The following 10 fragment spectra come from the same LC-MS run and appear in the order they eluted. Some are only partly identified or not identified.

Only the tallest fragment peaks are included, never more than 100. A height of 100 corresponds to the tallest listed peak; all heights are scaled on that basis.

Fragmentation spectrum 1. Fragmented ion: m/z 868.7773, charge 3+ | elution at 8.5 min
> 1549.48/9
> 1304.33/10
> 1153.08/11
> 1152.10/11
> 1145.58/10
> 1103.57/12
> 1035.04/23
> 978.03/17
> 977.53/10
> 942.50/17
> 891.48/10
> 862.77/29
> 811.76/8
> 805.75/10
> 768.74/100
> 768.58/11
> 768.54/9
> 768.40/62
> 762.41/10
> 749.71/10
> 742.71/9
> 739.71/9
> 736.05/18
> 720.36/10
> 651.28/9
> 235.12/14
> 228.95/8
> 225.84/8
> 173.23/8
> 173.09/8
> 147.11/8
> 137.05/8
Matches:
  ATEPHDATISHTVRKNETPDSVAK	0.90
PTMs: none
Formula: C109H178N34O40
Share of listed intensity explained: 59%
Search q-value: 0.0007
Source protein: Peptidoglycan-binding protein (C3Y92_06160, A0A4P6HJ27)
Residues: 206-229
Ions assigned: 147.11 y1, 173.09 b2, 651.28 b6, 768.40 y21+++, 768.74 y21+++ isotope, 862.77 precursor-H2O+++, 891.48 y16++, 977.53 y18++, 978.03 y18++ isotope, 1035.04 y19++, 1103.57 y20++, 1152.10 y21++

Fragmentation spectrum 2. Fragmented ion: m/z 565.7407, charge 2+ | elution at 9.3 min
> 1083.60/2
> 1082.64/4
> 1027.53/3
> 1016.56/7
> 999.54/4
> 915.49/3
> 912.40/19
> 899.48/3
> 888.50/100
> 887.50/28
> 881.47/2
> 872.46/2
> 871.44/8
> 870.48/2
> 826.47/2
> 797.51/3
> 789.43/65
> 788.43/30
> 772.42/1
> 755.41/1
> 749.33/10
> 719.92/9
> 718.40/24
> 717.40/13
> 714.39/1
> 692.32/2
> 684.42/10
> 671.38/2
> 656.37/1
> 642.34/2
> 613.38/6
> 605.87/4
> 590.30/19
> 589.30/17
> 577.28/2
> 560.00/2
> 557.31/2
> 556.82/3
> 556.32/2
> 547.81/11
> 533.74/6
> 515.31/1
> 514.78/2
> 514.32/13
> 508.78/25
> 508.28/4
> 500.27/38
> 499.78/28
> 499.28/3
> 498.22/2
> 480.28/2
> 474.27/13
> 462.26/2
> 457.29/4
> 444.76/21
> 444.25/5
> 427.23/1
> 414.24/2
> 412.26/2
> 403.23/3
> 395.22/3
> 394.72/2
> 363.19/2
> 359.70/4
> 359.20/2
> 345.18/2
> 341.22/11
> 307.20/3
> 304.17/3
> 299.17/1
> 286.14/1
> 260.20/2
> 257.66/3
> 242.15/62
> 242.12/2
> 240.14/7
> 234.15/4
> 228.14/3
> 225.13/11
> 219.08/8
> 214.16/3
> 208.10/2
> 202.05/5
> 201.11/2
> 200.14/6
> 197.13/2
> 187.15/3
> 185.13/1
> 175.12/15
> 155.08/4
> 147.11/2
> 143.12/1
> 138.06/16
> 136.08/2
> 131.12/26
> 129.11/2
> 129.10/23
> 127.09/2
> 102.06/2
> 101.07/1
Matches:
  AM[Oxidation]YGDDVESK	0.90
PTMs: oxidation on M2
Formula: C46H71N11O20S
Share of listed intensity explained: 11%
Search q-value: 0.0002
Source protein: Uncharacterized protein (C3Y92_18260, A0A4P6HQT2)
Residues: 10-19
Ions assigned: 102.06 imm E, 129.10 y1-H2O, 136.08 imm Y, 147.11 y1, 155.08 b2-CH4SO, 219.08 b2, 234.15 y2, 345.18 y3-H2O, 363.19 y3, 444.25 y4-H2O, 462.26 y4, 533.74 precursor-CH4SO++, 577.28 y5, 692.32 y6, 749.33 y7, 912.40 y8
Probable second peptide in the scan: IQVAKDAVER, charge 2, m/z 564.82; its peaks: 175.12 y1, 242.15 b2, 304.17 y2, 341.22 b3, 403.23 y3, 412.26 b4, 474.27 y4, 589.30 y5, 717.40 y6, 788.43 y7, 887.50 y8

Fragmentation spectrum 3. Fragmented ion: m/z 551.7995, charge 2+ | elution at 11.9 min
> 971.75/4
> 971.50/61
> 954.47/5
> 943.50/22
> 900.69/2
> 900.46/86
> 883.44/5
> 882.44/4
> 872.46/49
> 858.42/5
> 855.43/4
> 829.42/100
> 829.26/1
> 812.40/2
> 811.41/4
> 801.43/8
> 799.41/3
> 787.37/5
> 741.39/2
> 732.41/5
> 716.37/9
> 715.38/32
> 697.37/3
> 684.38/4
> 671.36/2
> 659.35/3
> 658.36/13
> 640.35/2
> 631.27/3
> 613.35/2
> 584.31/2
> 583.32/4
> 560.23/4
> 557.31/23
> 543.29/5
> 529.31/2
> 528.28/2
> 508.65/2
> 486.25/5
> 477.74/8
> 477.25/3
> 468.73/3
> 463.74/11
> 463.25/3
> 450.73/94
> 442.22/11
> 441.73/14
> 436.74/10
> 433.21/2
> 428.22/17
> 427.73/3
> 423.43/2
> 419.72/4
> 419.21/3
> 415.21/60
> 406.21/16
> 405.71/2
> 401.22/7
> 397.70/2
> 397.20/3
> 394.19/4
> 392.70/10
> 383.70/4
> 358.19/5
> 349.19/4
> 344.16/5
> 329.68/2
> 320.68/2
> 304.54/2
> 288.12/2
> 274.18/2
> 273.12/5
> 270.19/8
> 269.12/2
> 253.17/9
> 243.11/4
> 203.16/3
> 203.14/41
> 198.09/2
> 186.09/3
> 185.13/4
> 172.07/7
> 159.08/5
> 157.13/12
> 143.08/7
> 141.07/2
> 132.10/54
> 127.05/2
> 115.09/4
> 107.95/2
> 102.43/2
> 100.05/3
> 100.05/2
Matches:
  IRTGETGNAAI	0.99
PTMs: none
Formula: C45H79N15O17
Share of listed intensity explained: 83%
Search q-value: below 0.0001
Source protein: Transcriptional regulator (C3Y92_04560, A0A4V0YQJ8)
Residues: 102-112
Ions assigned: 115.09 internal-AA-CO, 132.10 y1, 141.07 internal-TG-H2O, 143.08 internal-AA, 159.08 internal-TG, 172.07 internal-GN, 185.13 y2-H2O, 186.09 internal-NA, 203.14 y2, 243.11 internal-GNA, 253.17 b2-NH3, 270.19 b2, 273.12 internal-TGN, 274.18 y3, 288.12 internal-TGE, 320.68 b6-H2O++, 329.68 b6++, 344.16 internal-TGNA, 349.19 b7-H2O++, 358.19 b7++, 406.21 b8-H2O++, 415.21 b8++, 428.22 y5-NH3, 441.73 b9-H2O++, 442.22 b9-NH3++, 450.73 b9++, 477.25 b10-H2O++, 477.74 b10-NH3++, 486.25 b10++, 528.28 y6-H2O, 529.31 a5, 543.29 precursor-NH3++, 557.31 b5, 640.35 b6-H2O, 658.36 b6, 697.37 b7-H2O, 715.38 b7, 801.43 a8, 811.41 b8-H2O, 812.40 b8-NH3, 829.42 b8, 872.46 a9, 882.44 b9-H2O, 883.44 b9-NH3, 900.46 b9, 943.50 a10, 954.47 b10-NH3, 971.50 b10

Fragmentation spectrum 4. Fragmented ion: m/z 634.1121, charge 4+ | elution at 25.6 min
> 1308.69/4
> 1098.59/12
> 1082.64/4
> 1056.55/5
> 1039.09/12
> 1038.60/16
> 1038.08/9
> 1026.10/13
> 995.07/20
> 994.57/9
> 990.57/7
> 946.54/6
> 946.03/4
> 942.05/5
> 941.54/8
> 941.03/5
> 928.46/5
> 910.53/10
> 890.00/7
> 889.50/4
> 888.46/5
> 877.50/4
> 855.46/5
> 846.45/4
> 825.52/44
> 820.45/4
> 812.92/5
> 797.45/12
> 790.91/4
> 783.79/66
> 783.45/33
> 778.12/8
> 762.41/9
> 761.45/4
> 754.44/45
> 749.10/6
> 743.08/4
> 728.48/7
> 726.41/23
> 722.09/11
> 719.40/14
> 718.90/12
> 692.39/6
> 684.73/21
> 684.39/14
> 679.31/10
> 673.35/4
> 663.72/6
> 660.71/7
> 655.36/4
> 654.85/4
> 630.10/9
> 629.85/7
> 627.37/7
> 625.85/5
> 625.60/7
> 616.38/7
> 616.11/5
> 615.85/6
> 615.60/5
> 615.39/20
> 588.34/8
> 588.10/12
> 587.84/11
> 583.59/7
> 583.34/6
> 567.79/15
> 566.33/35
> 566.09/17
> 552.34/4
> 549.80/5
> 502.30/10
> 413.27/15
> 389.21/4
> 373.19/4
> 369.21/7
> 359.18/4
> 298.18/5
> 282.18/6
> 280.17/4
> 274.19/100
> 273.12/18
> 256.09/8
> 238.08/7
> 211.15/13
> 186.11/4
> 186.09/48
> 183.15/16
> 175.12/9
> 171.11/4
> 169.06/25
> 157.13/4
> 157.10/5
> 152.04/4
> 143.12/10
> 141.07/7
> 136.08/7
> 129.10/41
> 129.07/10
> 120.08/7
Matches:
  GQSPLAVKDRLDNGEKPLLLDVR	0.99
PTMs: none
Formula: C110H189N33O35
Share of listed intensity explained: 61%
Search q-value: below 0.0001
Source protein: Pyridine nucleotide-disulfide oxidoreductase (C3Y92_12115, A0A4P6HL50)
Residues: 464-486
Ions assigned: 169.06 b2-NH3, 175.12 y1, 183.15 internal-PL-CO, 186.09 b2, 186.11 y3-H2O++, 211.15 internal-PL, 256.09 b3-NH3, 273.12 b3, 274.19 y2, 280.17 internal-SPL-H2O, 282.18 internal-PLA, 298.18 internal-SPL, 369.21 internal-SPLA, 389.21 y3, 413.27 y7++, 502.30 y4, 552.34 internal-PLLLD, 566.09 y20++++, 566.33 y20++++ isotope, 583.34 b11++, 587.84 y21++++, 588.10 y21++++ isotope, 615.39 y5, 627.37 y11++, 629.85 precursor-NH3++++, 630.10 precursor-NH3++++ isotope, 660.71 y17+++, 684.39 y18+++, 684.73 y18+++ isotope, 722.09 y19+++, 728.48 y6, 754.44 y20+++, 783.45 y21+++, 783.79 y21+++ isotope, 790.91 b15++, 825.52 y7, 846.45 b16-NH3++, 941.03 y16++, 941.54 y16++ isotope, 990.57 y17++, 1026.10 y18++, 1082.64 y19++
Probable second peptide in the scan: AVGMLAPFHVAR, charge 2, m/z 634.85; its peaks: 171.11 b2, 359.18 b4, 726.41 y6, 797.45 y7, 910.53 y8

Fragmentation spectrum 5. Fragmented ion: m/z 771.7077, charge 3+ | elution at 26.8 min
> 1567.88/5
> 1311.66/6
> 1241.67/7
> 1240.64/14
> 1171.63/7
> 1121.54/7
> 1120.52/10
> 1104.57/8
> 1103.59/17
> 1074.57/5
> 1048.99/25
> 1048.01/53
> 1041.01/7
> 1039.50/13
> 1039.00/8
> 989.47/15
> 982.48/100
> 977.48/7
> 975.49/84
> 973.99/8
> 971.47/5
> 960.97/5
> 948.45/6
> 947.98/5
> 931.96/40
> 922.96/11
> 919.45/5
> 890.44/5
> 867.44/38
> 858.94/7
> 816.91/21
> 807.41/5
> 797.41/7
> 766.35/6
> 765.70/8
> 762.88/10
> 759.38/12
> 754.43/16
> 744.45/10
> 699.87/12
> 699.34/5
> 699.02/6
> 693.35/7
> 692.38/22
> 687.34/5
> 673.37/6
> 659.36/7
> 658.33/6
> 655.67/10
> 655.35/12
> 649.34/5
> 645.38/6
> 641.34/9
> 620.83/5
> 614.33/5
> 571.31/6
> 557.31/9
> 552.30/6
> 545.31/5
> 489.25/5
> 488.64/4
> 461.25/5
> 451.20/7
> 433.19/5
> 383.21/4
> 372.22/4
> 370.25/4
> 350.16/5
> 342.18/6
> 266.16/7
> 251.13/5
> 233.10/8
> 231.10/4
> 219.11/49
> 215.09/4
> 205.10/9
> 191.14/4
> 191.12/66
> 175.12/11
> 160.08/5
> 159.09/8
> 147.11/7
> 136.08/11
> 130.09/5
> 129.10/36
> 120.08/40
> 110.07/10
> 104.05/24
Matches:
  AFMTETSFSAHKPADFAGLER	0.99
PTMs: none
Formula: C103H153N27O32S
Share of listed intensity explained: 63%
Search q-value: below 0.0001
Source protein: Amine oxidase (C3Y92_04420, A0A4P6HIY4)
Residues: 343-363
Ions assigned: 104.05 imm M, 110.07 imm H, 120.08 imm F, 175.12 y1, 191.12 a2, 205.10 internal-MT-CO, 215.09 internal-MT-H2O, 219.11 b2, 231.10 internal-TE, 233.10 internal-MT, 266.16 internal-HK, 350.16 b3, 433.19 b4-H2O, 451.20 b4, 545.31 y5, 552.30 y10++, 620.83 y11++, 692.38 y6, 699.87 y13++, 765.70 precursor-H2O+++, 807.41 y7, 816.91 y15++, 858.94 y16-NH3++, 867.44 y16++, 922.96 y17-H2O++, 931.96 y17++, 975.49 y9, 982.48 y18++, 1039.00 y19-H2O++, 1039.50 y19-NH3++, 1048.01 y19++, 1103.59 y10, 1121.54 y20++, 1240.64 y11

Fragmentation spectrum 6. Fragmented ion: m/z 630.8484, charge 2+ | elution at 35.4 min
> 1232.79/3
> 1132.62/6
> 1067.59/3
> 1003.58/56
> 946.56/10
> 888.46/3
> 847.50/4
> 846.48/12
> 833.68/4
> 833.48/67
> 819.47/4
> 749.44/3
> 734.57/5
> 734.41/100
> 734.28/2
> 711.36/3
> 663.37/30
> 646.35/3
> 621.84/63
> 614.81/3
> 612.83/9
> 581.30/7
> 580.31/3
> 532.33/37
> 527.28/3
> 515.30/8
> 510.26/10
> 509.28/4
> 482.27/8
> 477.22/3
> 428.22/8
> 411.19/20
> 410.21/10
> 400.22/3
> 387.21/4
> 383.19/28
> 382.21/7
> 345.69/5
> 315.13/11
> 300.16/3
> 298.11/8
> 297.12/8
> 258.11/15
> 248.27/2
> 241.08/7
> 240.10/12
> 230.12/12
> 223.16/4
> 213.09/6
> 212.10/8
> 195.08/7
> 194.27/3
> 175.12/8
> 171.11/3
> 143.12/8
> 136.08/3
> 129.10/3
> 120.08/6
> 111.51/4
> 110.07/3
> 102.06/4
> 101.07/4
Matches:
  QEGLVAMPLFR	0.99
PTMs: none
Formula: C57H93N15O15S
Share of listed intensity explained: 78%
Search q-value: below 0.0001
Source protein: Membrane protein 6-pyruvoyl-tetrahydropterin synthase-related domain-containing protein (C3Y92_01345, A0A4P6HHX3)
Residues: 581-591
Ions assigned: 101.07 a1, 102.06 imm E, 120.08 imm F, 143.12 internal-GL-CO, 171.11 internal-GL, 175.12 y1, 230.12 a2, 240.10 b2-H2O, 241.08 b2-NH3, 258.11 b2, 297.12 b3-H2O, 298.11 b3-NH3, 300.16 internal-EGL, 315.13 b3, 410.21 b4-H2O, 411.19 b4-NH3, 428.22 b4, 509.28 b5-H2O, 510.26 b5-NH3, 515.30 y4-NH3, 527.28 b5, 532.33 y4, 580.31 b6-H2O, 581.30 b6-NH3, 621.84 precursor-H2O++, 663.37 y5, 711.36 b7-H2O, 734.41 y6, 833.48 y7, 946.56 y8, 1003.58 y9, 1132.62 y10

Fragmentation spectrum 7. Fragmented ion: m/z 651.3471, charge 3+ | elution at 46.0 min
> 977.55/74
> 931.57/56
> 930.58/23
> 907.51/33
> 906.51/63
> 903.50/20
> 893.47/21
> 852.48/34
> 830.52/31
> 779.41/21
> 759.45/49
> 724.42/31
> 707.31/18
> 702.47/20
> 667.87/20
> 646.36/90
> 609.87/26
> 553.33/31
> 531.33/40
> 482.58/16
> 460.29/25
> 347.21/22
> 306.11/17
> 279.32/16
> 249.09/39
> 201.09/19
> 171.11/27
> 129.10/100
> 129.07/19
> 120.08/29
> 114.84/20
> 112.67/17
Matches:
  M[Oxidation]TEQLDLKAFLDALATR	0.99
PTMs: oxidation on M1
Formula: C85H142N22O28S
Share of listed intensity explained: 49%
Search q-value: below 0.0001
Source protein: Chemotaxis protein CheX (C3Y92_13125, A0A4P6HN04)
Residues: 1-17
Ions assigned: 120.08 imm F, 249.09 b2, 347.21 y3, 460.29 y4, 531.33 y5, 553.33 y10++, 609.87 y11++, 646.36 y6, 759.45 y7, 852.48 y15++, 906.51 y8, 977.55 y9

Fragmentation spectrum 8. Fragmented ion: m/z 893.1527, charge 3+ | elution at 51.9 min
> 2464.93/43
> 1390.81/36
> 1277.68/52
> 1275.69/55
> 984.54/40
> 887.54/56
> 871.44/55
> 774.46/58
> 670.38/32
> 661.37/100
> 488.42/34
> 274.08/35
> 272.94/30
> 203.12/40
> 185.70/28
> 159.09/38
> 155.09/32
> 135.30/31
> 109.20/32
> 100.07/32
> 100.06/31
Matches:
  EKADKGELLFGTIDSWLIWNLTK	0.90
PTMs: none
Formula: C125H193N29O36
Share of listed intensity explained: 39%
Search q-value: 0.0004
Source protein: Glycerol kinase (glpK, A0A4P6I2I3)
Residues: 152-174
Ions assigned: 159.09 imm W, 661.37 y5, 774.46 y6, 887.54 y7, 984.54 b9, 1275.69 y10

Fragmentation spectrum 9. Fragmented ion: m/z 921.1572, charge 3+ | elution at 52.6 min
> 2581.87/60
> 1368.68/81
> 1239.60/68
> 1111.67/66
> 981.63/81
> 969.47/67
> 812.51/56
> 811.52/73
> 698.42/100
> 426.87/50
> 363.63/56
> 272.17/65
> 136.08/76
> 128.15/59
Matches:
  EDVGAKAEYIYEPSVEGLLAELLPR	0.60
Ions assigned: 136.08 imm Y, 272.17 y2, 698.42 y6, 811.52 y7, 981.63 y9, 1239.60 b11

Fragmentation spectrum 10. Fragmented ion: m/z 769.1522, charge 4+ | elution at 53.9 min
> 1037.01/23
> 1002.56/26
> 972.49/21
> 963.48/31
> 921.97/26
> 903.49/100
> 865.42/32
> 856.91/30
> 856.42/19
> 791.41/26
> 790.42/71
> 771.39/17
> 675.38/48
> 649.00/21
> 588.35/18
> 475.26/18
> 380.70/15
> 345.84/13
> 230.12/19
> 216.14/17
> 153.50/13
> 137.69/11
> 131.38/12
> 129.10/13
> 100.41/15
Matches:
  SKEGNFGINGKDFFSTITQVIDSLNSVR	0.90
PTMs: none
Formula: C135H213N37O45
Share of listed intensity explained: 75%
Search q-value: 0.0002
Source protein: Methyl-accepting chemotaxis protein (C3Y92_15745, A0A4P6HPI9)
Residues: 299-326
Ions assigned: 216.14 b2, 230.12 internal-TQ, 475.26 y4, 588.35 y5, 675.38 y6, 771.39 b14++, 790.42 y7, 856.42 b16-H2O++, 856.91 b16-NH3++, 865.42 b16++, 903.49 y8, 921.97 b17++, 963.48 b18-H2O++, 972.49 b18++, 1002.56 y9

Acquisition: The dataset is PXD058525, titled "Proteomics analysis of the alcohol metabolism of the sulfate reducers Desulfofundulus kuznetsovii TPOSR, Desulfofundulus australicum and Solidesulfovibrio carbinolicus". Enzyme used for proteolysis: trypsin. Fragment spectra were generated by HCD and measured on Orbitrap Exploris 480.